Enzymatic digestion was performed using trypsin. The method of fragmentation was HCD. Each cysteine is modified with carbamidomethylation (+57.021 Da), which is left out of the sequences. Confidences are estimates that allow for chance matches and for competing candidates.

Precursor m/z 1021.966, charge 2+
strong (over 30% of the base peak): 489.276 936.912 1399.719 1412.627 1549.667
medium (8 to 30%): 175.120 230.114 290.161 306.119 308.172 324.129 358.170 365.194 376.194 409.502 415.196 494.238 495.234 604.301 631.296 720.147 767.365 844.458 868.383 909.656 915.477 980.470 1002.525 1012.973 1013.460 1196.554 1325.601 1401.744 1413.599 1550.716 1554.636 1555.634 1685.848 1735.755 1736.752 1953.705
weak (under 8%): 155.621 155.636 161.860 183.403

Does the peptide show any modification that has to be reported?
None to report.

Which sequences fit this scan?
- GIHGEHSESEGGVYDISNR (0.99)

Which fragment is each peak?
175.120 y(1)
290.161 b(3)-18
306.119 HGE-18 internal
308.172 b(3)
324.129 HGE internal
365.194 b(4)
376.194 y(3)
489.276 y(4)
494.238 b(5)
604.301 y(5)
631.296 b(6)
767.365 y(6)
868.383 y(16)^2+
936.912 y(17)^2+
980.470 y(9)
1012.973 parent-18^2+
1013.460 parent-17^2+
1196.554 y(11)
1325.601 y(12)
1412.627 y(13)
1549.667 y(14)
1554.636 b(15)
1555.634 b(15) isotope
1735.755 y(16)
1736.752 b(17)-18
Further peaks fit a co-eluting peptide: TQQSAQPATQSAGPTETLAR (2+, m/z 1022.01): b(2) 230.114, b(3) 358.170, y(8) 844.458, y(10) 1002.525, y(14) 1399.719, y(17) 1685.848